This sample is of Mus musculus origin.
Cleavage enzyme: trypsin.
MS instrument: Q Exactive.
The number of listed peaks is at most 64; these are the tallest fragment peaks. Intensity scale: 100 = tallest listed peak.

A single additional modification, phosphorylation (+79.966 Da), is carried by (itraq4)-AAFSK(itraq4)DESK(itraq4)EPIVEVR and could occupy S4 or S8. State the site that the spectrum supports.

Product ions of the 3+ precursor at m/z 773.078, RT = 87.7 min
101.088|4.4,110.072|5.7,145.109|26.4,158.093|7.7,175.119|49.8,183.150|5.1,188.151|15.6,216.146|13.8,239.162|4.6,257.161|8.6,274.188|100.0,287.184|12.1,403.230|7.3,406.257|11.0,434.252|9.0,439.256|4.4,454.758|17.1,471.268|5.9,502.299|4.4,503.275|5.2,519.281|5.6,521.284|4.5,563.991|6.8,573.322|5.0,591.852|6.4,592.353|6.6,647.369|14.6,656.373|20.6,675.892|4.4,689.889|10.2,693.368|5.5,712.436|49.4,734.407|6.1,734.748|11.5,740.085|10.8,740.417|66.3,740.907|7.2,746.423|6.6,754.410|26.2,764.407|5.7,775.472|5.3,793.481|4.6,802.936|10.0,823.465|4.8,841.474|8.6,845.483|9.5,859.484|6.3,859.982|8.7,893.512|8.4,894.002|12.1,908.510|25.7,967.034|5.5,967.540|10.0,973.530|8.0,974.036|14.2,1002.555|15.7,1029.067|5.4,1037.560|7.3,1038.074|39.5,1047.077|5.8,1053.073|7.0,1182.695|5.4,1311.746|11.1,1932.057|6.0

The modification is assigned to S8: (itraq4)-AAFSK(itraq4)DES(ph)K(itraq4)EPIVEVR. The observation of b6++ at 454.758, b6 at 908.510 and b7 at 1037.560 is consistent with S8 and inconsistent with S4.

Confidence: 99%
Fragment annotation:
  145.109 intact tag
  158.093 y1-NH3
  175.119 y1
  188.151 a1
  216.146 b1
  257.161 y2-NH3
  274.188 y2
  287.184 b2
  403.230 y3
  406.257 a3
  434.252 b3
  439.256 internal EPIV
  454.758 b6++
  502.299 y4
  503.275 b4-H2O
  519.281 b7++
  521.284 b4
  591.852 y9-H3PO4++
  592.353 y9-H3PO4++ 13C
  656.373 y10-H3PO4++
  689.889 b9-H3PO4++
  712.436 y6
  740.417 precursor-H3PO4+++
  754.410 b10-H3PO4++
  775.472 b5-H2O
  793.481 b5
  802.936 b11-H3PO4++
  823.465 y7-H2O
  841.474 y7
  859.484 b12-H3PO4++
  859.982 b12-H3PO4++ 13C
  908.510 b6
  967.034 y14-H3PO4++
  967.540 y14-H3PO4++ 13C
  973.530 b14-H3PO4++
  974.036 b14-H3PO4++ 13C
  1002.555 y15-H3PO4++
  1037.560 b7
  1182.695 y9-H3PO4
  1311.746 y10-H3PO4